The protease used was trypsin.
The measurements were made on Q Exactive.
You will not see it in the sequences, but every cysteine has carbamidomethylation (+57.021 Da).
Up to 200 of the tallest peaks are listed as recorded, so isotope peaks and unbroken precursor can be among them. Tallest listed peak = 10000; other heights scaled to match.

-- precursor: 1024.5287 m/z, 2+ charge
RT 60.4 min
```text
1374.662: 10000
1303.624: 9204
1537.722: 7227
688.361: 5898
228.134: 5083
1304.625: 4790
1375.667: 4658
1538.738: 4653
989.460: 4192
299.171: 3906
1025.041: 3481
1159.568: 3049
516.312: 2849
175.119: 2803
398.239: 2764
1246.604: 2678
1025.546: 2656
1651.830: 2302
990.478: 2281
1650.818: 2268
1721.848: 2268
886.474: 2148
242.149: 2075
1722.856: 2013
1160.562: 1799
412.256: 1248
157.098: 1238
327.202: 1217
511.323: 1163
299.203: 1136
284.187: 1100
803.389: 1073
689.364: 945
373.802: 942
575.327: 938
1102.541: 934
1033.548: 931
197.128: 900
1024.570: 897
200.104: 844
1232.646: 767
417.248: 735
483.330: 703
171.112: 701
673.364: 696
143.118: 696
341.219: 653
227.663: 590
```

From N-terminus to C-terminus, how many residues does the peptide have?
It has 20 residues.

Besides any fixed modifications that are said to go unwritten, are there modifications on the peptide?
No modification to report.

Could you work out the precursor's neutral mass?
By the relation M = (m/z − 1.00728) × 2, M is 2047.043 Da.

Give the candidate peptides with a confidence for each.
{"GVAVALYAGSGIWDGDVLER": "99%"}

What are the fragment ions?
{"143.12": "int. VA-CO", "157.10": "b2", "171.11": "int. VA", "175.12": "y1", "228.13": "b3", "242.15": "int. AVA", "327.20": "b4", "341.22": "int. VAVA", "398.24": "b5", "417.25": "y3", "483.33": "a6", "511.32": "b6", "516.31": "y4", "688.36": "y6", "689.36": "y6 13C", "803.39": "y7", "989.46": "y8", "1102.54": "y9", "1159.57": "y10", "1160.56": "y10 13C", "1246.60": "y11", "1303.62": "y12", "1304.63": "y12 13C", "1374.66": "y13", "1375.67": "y13 13C", "1537.72": "y14", "1538.74": "y14 13C", "1650.82": "y15", "1651.83": "y15 13C", "1721.85": "y16", "1722.86": "y16 13C"}

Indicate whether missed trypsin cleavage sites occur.
No missed sites.

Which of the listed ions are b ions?
b2, b3, b4, b5 and b6.

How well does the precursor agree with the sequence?
A theoretical m/z of 1024.5260 puts the error at +2.6 ppm.